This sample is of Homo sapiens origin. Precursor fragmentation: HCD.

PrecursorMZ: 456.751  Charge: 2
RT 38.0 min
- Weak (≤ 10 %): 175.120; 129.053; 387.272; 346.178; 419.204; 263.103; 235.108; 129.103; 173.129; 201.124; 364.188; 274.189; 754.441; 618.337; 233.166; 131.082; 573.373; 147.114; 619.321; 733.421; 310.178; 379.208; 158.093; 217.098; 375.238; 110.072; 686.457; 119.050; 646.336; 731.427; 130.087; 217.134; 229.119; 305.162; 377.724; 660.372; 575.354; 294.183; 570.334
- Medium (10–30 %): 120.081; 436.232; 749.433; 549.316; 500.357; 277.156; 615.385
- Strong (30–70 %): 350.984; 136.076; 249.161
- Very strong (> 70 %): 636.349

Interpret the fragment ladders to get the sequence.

Precursor neutral mass is 911.487 Da (m/z 456.751, charge state 2+).

y series | from C-terminus | start H2O + H+ (19.018):
y1 175.120: +156.102 = R
y3 379.208: +204.088 = possibly F + G (order not shown)
y4 436.232: +57.024 = G
y5 549.316: +113.084 = L/I
y6 636.349: +87.033 = S
y7 749.433: +113.084 = L/I
MH+ minus the last y ion: 163.06 = Y

Here is the b series, read from the N-terminus and starting from a proton (1.007):
b2 277.156: +276.149 = possibly L/I + Y (order not shown)
b3 364.188: +87.032 = S

Together the steps give YLSLG<gap 204.088>R, with each open stretch written as its mass. L stands for leucine or isoleucine, which have the same mass.

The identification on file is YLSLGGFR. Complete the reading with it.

204.088 Da is GF, whose residues add up to 204.090.
Its calculated mass is 911.487 Da, and the precursor gives 911.487.

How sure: 0.99
What each peak is: 175.120 -> y1, 379.208 -> y3, 436.232 -> y4, 549.316 -> y5, 636.349 -> y6, 749.433 -> y7, 277.156 -> b2, 364.188 -> b3, 158.093 -> y1-NH3, 305.162 -> y2-NH3, 419.204 -> y4-NH3, 618.337 -> y6-H2O, 619.321 -> y6-NH3, 731.427 -> y7-H2O, 346.178 -> b3-H2O, 249.161 -> a2, 173.129 -> int(LS-CO), 201.124 -> int(LS), 120.081 -> imm. F, 136.076 -> imm. Y